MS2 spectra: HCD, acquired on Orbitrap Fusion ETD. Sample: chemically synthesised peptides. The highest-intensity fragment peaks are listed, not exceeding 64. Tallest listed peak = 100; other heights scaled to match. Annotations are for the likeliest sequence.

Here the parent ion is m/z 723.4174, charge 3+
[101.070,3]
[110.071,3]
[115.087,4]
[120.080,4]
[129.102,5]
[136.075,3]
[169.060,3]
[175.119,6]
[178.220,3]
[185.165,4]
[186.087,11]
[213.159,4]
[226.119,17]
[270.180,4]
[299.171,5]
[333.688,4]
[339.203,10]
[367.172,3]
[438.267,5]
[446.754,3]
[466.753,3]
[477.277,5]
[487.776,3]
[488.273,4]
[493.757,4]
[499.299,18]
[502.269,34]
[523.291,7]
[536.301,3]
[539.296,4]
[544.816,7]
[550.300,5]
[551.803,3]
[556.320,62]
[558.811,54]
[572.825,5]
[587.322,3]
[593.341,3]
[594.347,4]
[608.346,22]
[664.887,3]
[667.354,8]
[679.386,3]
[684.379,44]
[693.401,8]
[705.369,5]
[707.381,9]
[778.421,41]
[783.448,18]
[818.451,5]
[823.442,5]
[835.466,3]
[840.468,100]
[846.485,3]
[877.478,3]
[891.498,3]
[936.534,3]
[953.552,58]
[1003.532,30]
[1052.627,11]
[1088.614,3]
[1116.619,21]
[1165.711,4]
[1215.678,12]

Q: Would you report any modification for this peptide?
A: Modifications to report: none.

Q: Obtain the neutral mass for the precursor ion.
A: The m/z less the proton mass (1.00728), all multiplied by 3, is 2167.230 Da.

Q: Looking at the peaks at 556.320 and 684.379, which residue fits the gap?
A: The gap amounts to 128.059; the matching residue is glutamine (Q) at residue mass 128.059.

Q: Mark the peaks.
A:
101.07  immonium Q
110.07  immonium H
169.06  b2-17
175.12  y1
185.17  int LV-28
186.09  b2
213.16  int LV
226.12  int PQ
270.18  int VLG
299.17  b3
339.20  int PQL
367.17  int SHAA
438.27  int PQLV
477.28  y9^2+
493.76  b10-17^2+
502.27  b10^2+
539.30  y5-17
550.30  b11-17^2+
556.32  y5
558.81  b11^2+
608.35  b12^2+
664.89  b13^2+
667.35  y6-17
679.39  a7
684.38  y6
693.40  b14^2+
707.38  b7
778.42  b8
783.45  y7
823.44  y8-17
835.47  b17^2+
840.47  y8
936.53  y9-17
953.55  y9
1003.53  b10
1052.63  y10
1088.61  a11
1116.62  b11
1165.71  y11
1215.68  b12

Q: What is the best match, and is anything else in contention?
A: GQIISHAAPQLVLGVQGPNLR
Confidence: secure